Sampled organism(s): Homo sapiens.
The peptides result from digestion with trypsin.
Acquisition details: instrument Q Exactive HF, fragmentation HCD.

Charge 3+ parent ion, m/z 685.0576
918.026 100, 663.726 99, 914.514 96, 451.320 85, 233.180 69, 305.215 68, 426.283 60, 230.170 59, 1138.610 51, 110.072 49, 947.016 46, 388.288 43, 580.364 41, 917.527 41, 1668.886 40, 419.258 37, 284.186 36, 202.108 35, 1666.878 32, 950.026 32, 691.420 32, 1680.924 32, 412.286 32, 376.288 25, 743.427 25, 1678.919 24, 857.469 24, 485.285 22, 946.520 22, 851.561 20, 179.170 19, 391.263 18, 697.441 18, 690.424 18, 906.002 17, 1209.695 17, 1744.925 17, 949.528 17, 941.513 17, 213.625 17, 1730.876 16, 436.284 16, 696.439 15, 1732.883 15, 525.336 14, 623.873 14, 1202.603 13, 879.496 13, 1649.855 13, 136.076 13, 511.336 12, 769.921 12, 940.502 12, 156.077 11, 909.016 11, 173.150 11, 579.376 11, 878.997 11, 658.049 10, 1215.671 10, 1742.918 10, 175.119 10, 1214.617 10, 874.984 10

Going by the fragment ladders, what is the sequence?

From precursor m/z 685.0576 and charge 3+, the neutral mass comes to 2052.151 Da.

y ions: C-terminus first, starting mass water plus a proton (19.018):
y1 451.320: +432.302 = K(+304.21)
y2 580.364: +129.044 = E
y3 743.427: +163.063 = Y
y4 857.469: +114.042 = N
y 1202.603: +345.134 = a gap (residues unknown)
Last y -> MH+ (whole peptide): 850.56 = a gap consistent with K(+304.21) + N, after taking off the terminal +304.21

b ladder (N-terminus first), start = proton (1.007):
b1 419.258: +418.251 = N with the terminal +304.21
b2 851.561: +432.303 = K(+304.21)

That gives [TMTpro]-NK[TMTpro]{345.134}NYEK[TMTpro]; these steps do not settle the rest.

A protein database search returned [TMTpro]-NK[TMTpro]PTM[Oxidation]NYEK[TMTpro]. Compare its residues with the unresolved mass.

PTM[Oxidation] weighs 345.136, for the gap of 345.134.
The peptide's calculated mass is 2052.150 Da.

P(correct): 99%
What each peak is: 136.076 is Y immonium; 305.215 is whole tag; 391.263 is a1; 419.258 is b1; 426.283 is b2^2; 451.320 is y1; 525.336 is b4^2; 580.364 is y2; 663.726 is precursor-CH4SO^3; 743.427 is y3; 851.561 is b2; 857.469 is y4; 940.502 is y5-CH4SO; 1138.610 is y7-CH4SO; 1202.603 is y7